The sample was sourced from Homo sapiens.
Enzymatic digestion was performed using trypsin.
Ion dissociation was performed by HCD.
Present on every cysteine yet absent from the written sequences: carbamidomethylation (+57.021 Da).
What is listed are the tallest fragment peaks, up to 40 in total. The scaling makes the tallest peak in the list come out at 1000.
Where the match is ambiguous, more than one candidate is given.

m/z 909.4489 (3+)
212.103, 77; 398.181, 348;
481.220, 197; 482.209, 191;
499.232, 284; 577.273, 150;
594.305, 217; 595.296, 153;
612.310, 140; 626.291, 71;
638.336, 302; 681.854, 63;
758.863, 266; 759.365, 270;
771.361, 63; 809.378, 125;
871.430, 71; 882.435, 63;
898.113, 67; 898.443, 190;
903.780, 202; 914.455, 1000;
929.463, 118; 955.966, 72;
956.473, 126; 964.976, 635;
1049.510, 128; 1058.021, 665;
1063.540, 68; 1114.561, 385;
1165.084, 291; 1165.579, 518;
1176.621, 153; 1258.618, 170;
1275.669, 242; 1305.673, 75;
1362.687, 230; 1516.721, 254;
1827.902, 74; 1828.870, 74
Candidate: NPWTLWTPLTPNYPDRQPWTDK
Estimated probability: 90%
Elemental formula: C128H180N32O35
Share of listed intensity explained: 74%
Fragment annotation: b2 (212.103), b3 (398.181), b4-H2O (481.220), b4-NH3 (482.209), b4 (499.232), b5-H2O (594.305), b5 (612.310), y12++ (758.863), y12++ isotope (759.365), y13++ (809.378), y21+++ (871.430), parent-NH3+++ (903.780), y15++ (914.455), y16-H2O++ (955.966), y16-NH3++ (956.473), y16++ (964.976), y17-NH3++ (1049.510), y17++ (1058.021), y18++ (1114.561), y19++ (1165.084), y19++ isotope (1165.579), y12 (1516.721), y15 (1827.902)